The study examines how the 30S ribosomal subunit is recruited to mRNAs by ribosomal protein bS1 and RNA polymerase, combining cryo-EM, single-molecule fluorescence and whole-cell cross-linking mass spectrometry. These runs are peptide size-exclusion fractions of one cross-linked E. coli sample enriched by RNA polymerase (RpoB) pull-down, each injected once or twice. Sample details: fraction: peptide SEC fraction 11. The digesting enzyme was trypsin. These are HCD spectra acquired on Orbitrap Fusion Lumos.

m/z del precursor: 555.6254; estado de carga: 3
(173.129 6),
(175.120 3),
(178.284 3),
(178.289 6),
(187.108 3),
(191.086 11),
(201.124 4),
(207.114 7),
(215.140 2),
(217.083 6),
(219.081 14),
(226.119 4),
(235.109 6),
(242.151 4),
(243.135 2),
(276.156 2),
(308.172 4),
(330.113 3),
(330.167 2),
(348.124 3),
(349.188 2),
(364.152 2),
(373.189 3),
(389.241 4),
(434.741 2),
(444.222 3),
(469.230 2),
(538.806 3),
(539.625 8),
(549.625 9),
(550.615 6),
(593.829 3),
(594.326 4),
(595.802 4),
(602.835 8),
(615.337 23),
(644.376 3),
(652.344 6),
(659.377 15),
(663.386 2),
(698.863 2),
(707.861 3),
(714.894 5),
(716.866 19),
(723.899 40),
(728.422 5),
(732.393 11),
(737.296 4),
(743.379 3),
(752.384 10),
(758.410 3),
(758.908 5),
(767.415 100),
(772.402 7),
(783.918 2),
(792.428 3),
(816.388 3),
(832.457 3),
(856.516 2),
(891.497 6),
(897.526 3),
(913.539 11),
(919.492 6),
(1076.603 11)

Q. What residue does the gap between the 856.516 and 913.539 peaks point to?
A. Measured gap 57.023 versus residue mass 57.021: a match to glycine (G).

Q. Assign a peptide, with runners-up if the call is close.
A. MSELQYGKIPELEK
Probability: 99%

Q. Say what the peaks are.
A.
- 276.16: y2+
- 389.24: y3+
- 615.34: y5+
- 308.17: y5++
- 728.42: y6+
- 856.52: y7+
- 913.54: y8+
- 1076.60: y9+
- 538.81: y9++
- 602.84: y10++
- 659.38: y11++
- 723.90: y12++
- 767.42: y13++
- 219.08: b2+
- 348.12: b3+
- 469.23: b8++
- 593.83: y10-H2O++
- 594.33: y10-NH3++
- 714.89: y12-H2O++
- 758.41: y13-H2O++
- 758.91: y13-NH3++
- 330.11: b3-H2O+
- 191.09: a2+
- 549.63: prec-H2O+++
- 215.14: internal EL-CO
- 217.08: internal SE
- 242.15: internal LQ
- 243.14: internal EL
- 330.17: internal SEL
- 349.19: internal YGK

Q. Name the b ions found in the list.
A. b2, b3 and b8.

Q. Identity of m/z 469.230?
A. The annotation at m/z 469.230 is b8++, which stands for the first 8 residues (MSELQYGK), charge 2+.

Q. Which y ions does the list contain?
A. y2, y3, y5, y6, y7, y8, y9, y10, y11, y12 and y13.

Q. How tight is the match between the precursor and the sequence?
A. Computed m/z 555.6236, giving +3.2 ppm error.